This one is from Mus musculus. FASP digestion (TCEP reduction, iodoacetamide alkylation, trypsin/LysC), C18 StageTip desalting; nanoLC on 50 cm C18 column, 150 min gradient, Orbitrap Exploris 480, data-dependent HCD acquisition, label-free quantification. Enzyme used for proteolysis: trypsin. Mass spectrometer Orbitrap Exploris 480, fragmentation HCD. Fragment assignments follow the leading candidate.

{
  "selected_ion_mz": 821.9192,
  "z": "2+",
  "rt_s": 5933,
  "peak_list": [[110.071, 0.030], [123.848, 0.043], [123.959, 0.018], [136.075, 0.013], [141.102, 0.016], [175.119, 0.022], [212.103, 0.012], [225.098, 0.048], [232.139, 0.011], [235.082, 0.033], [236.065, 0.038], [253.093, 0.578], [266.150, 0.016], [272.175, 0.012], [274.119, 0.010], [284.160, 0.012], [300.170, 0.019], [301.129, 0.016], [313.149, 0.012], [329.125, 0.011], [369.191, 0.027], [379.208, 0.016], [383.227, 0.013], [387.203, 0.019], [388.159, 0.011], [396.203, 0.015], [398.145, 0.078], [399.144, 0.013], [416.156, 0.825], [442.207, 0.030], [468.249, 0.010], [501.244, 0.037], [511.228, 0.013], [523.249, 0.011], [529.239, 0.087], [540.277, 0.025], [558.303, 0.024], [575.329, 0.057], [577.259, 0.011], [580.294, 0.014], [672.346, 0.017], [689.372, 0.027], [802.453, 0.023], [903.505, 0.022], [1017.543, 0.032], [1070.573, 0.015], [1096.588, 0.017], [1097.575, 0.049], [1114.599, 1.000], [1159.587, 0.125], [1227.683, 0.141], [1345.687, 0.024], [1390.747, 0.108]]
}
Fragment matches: 175.119 [y1 +R] | 232.139 [y2 +G] | 379.208 [y3 +F] | 575.329 [y5 +PV] | 689.372 [y6 +N] | 802.453 [y7 +L] | 903.505 [y8 +T] | 1017.543 [y9 +N] | 1114.599 [y10 +P] | 1227.683 [y11 +I] | 1390.747 [y12 +Y] | 253.093 [b2 +DH] | 416.156 [b3 +Y] | 529.239 [b4 +I] | 558.303 [y5-NH3] | 672.346 [y6-NH3] | 1096.588 [y10-H2O] | 1097.575 [y10-NH3] | 235.082 [b2-H2O] | 398.145 [b3-H2O] | 511.228 [b4-H2O] | 225.098 [a2] | 388.159 [a3] | 501.244 [a4] | 212.103 [int. PN] | 301.129 [int. HY] | 313.149 [int. PNT] | 540.277 [int. PNTLN] | 110.071 [H immonium] | 136.075 [Y immonium]
Sequence: DHYIPNTLNPVFGR 0.99
Calculated monoisotopic mass: 1641.8263 Da
Mass error: -1.5 ppm
Share of listed intensity explained: 87%
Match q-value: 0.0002
Source protein: Myoferlin (Myof, Q69ZN7)
Observed mass: 1641.824 Da
Stretches of unproven order: D1-H2, P10-V11